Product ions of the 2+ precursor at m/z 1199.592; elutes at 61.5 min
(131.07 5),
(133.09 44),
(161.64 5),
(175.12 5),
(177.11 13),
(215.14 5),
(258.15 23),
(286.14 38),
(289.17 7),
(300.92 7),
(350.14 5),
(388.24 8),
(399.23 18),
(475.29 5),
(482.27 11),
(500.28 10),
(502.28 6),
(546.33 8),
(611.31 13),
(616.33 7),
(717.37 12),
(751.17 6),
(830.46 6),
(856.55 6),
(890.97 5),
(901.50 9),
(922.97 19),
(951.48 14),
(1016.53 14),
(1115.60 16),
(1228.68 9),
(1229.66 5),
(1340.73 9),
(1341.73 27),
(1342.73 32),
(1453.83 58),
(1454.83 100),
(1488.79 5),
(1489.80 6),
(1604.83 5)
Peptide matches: {"YEGFGPN[Deamidated]GSM[Oxidation]IIVDALTNNVNR": "fair, 65%", "other": "speculative, 35%"}
Matched peaks: 175.12 [y1], 286.14 [VDA internal], 289.17 [y2], 350.14 [b3], 388.24 [y3], 399.23 [IVDA internal], 502.28 [y4], 616.33 [y5], 717.37 [y6], 830.46 [y7], 890.97 [y17-CH4SO++], 901.50 [y8], 922.97 [y17++], 951.48 [y18++], 1016.53 [y9], 1115.60 [y10], 1228.68 [y11], 1488.79 [y13], 1489.80 [y13 13C]

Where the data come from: The peptides come from proteins digested with trypsin. The fragmentation method was HCD, and the measurements were made on Q Exactive HF-X.